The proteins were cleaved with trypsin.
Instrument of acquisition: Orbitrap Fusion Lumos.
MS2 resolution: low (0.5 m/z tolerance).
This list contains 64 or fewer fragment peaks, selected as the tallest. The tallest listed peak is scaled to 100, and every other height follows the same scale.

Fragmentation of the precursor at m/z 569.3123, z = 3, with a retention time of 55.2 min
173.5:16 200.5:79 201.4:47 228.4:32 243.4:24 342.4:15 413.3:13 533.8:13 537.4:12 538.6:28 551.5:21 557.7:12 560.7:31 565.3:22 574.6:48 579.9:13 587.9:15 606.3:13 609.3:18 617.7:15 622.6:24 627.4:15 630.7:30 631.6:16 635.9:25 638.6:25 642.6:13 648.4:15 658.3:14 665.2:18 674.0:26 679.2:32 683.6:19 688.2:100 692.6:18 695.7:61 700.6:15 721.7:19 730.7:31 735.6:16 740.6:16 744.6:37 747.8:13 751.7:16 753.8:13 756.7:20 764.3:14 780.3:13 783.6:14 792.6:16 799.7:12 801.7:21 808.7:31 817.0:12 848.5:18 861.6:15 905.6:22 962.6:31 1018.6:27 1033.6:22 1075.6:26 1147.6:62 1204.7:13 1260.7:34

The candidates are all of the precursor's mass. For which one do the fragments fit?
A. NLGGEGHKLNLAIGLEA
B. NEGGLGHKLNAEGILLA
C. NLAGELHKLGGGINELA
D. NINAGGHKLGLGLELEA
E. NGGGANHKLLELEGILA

Final answer: D, NINAGGHKLGLGLELEA.

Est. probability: 95%
Labelled peaks:
- a2, 200.5
- b2, 228.4
- b3, 342.4
- b4, 413.3
- b11^2, 538.6
- y5, 574.6
- b14-H2O^2, 679.2
- b14^2, 688.2
- b15-H2O^2, 735.6
- y7 or b15^2, 744.6
- b8, 792.6
- y8, 801.7
- b9, 905.6
- b10, 962.6
- b11, 1075.6